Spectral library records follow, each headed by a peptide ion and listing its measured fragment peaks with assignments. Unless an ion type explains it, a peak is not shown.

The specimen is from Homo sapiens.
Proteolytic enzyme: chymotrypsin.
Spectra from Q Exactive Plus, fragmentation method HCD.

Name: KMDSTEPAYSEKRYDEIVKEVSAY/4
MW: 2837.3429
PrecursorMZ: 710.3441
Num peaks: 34
102.056 16 Imm-E
104.053 8 Imm-M
131.082 9 int SA-CO
136.076 80 Imm-Y
141.102 6 int PA-CO
159.076 9 int SA
169.097 8 int PA
182.081 100 y1+
187.107 7 int VS
253.118 23 y2+
260.141 6 b2+
375.168 7 b3+
563.247 7 b5+
658.328 11 y11++
674.281 7 b6-H2O+
692.291 50 b6+
696.354 8 y6+
706.094 8 p-NH3++++
706.341 17 p-NH3++++ M+1
706.589 14 p-NH3++++ M+2
716.362 20 y18+++
800.420 8 y13++
800.718 8 b20+++
860.385 26 b8+
862.744 7 b22+++
886.439 12 b23+++
899.936 7 y15-NH3++
904.075 6 y23+++
908.461 23 y15++
989.991 17 y16++
1022.477 11 b17++
1025.513 10 y17++
1072.010 13 b18++
1074.036 22 y18++
Estimated confidence: near certain, 99%